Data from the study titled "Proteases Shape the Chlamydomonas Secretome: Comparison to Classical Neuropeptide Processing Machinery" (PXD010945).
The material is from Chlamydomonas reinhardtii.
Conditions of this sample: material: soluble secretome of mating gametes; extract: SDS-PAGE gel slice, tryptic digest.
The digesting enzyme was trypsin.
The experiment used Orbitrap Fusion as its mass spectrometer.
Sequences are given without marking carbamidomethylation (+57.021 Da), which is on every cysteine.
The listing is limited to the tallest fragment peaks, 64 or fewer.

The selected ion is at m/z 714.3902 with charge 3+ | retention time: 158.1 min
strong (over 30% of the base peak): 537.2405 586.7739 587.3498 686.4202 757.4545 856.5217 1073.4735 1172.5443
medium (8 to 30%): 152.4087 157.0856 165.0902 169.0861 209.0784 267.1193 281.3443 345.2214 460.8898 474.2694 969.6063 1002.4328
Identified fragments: 345.2214 y3, 474.2694 y4, 537.2405 b11^2, 586.7739 b12^2, 587.3498 y5, 686.4202 y6, 757.4545 y7, 856.5217 y8, 969.6063 y9, 1002.4328 b10, 1073.4735 b11, 1172.5443 b12
Top hit: GTDEEKAEAAAVLVAVLEAVR (prob. 90%)
Mods: none
Bond coverage: 9 of 20
Precursor neutral mass: 2140.149 Da